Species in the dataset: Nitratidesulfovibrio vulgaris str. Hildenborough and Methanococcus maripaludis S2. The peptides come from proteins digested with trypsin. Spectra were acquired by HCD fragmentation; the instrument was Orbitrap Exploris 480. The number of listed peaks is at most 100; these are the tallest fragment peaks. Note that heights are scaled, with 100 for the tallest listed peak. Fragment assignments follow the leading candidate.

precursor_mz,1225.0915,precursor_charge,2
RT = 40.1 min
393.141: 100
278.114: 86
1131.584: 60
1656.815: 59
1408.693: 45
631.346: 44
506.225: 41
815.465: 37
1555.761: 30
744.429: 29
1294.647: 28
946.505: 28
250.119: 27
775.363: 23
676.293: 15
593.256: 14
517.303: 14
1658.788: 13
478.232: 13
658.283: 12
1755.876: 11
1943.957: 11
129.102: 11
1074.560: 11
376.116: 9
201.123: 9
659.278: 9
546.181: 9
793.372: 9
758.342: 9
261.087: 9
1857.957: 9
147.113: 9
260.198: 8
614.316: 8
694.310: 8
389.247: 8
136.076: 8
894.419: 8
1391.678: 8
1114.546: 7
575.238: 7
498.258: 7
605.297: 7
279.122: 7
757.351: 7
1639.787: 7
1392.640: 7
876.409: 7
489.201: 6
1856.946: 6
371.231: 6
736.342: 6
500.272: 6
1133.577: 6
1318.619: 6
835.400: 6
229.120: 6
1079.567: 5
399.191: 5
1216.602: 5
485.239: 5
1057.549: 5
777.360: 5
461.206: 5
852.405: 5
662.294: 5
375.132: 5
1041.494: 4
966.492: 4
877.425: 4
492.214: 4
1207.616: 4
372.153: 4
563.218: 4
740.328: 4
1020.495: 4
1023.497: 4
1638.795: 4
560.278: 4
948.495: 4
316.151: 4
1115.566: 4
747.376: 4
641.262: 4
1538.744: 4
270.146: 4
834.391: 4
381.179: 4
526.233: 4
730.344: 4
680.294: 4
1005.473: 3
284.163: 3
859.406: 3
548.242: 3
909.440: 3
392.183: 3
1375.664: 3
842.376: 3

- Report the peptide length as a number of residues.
  Residue count: 21.

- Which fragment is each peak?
  147.11 -> y1 | 260.20 -> y2 | 389.25 -> y3 | 517.30 -> y4 | 631.35 -> y5 | 744.43 -> y6 | 815.47 -> y7 | 946.51 -> y8 | 1074.56 -> y9 | 1131.58 -> y10 | 1294.65 -> y11 | 1408.69 -> y12 | 1555.76 -> y13 | 1656.82 -> y14 | 1755.88 -> y15 | 1856.95 -> y16 | 1943.96 -> y17 | 278.11 -> b2 | 393.14 -> b3 | 506.23 -> b4 | 593.26 -> b5 | 694.31 -> b6 | 793.37 -> b7 | 894.42 -> b8 | 1041.49 -> b9 | 129.10 -> y1-18 | 371.23 -> y3-18 | 500.27 -> y4-17 | 614.32 -> y5-17 | 1057.55 -> y9-17 | 1114.55 -> y10-17 | 1391.68 -> y12-17 | 1538.74 -> y13-17 | 1638.80 -> y14-18 | 1639.79 -> y14-17 | 261.09 -> b2-17 | 375.13 -> b3-18 | 376.12 -> b3-17 | 489.20 -> b4-17 | 676.29 -> b6-18 | 775.36 -> b7-18 | 876.41 -> b8-18 | 250.12 -> a2 | 478.23 -> a4 | 201.12 -> IS internal | 229.12 -> DI internal | 316.15 -> DIS internal | 372.15 -> NQE internal | 392.18 -> YDI internal | 485.24 -> LNQE internal | 526.23 -> TFNY internal | 136.08 -> Imm-Y | 1857.96 -> y16 13C

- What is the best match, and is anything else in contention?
  1. NYDISTVTFNYGQMALNQEIK	almost certain